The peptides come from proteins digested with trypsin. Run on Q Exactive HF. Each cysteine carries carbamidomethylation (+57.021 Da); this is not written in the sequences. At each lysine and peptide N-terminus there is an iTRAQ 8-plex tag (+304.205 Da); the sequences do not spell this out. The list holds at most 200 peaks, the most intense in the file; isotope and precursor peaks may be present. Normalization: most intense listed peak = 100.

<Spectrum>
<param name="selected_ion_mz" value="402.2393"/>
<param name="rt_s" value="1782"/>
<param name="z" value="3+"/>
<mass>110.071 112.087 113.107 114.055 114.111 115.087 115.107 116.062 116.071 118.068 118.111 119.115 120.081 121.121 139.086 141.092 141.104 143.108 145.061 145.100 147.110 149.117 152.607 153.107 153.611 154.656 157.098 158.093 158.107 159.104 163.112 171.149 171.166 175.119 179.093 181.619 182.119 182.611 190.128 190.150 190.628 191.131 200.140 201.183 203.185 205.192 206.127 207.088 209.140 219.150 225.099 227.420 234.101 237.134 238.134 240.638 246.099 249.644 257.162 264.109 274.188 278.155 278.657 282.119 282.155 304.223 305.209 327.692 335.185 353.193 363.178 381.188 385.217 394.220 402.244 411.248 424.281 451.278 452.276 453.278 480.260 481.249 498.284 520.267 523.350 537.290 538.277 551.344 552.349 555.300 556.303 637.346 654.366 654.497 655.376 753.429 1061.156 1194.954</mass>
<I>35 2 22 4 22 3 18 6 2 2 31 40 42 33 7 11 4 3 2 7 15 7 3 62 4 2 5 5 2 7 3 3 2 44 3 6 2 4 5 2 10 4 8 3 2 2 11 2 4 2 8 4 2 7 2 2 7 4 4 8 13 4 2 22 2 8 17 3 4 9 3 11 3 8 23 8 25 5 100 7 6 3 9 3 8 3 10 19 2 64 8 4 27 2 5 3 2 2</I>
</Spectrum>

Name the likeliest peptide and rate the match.
FVVGSHVR
Estimated probability: 99%

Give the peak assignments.
110.071: Imm-H, 112.087: Imm-R-NH3, 113.107: tag reporter, 114.111: tag reporter, 115.107: tag reporter, 118.111: tag reporter, 119.115: tag reporter, 121.121: tag reporter, 145.061: int GS, 157.098: int VG, 158.093: y1-NH3, 175.119: y1, 206.127: y3^2, 207.088: int SH-H2O, 209.140: int HV-CO, 225.099: int SH, 237.134: int HV, 240.638: y4-H2O^2, 249.644: y4^2, 257.162: y2-NH3, 264.109: int GSH-H2O, 274.188: y2, 278.155: y5^2, 278.657: y5^2 iso1, 282.119: int GSH, 327.692: y6^2, 381.188: int VGSH, 394.220: y3-NH3, 402.244: precursor^3, 411.248: y3, 424.281: a1, 452.276: b1, 453.278: b1 iso1, 480.260: y4-H2O, 481.249: y4-NH3, 498.284: y4, 523.350: a2, 537.290: y5-H2O, 538.277: y5-NH3, 551.344: b2, 552.349: b2 iso1, 555.300: y5, 556.303: y5 iso1, 637.346: y6-NH3, 654.366: y6, 753.429: y7

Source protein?
DNA replication licensing factor MCM2 (MCM2, A0A452FB05), residues 678 to 685; it is shared, with other genes numbering 1.

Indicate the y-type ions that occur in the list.
y1, y2, y3, y4, y5, y6 and y7.

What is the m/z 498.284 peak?
The m/z 498.284 peak is y4, meaning the last 4 residues (SHVR), charge 1+.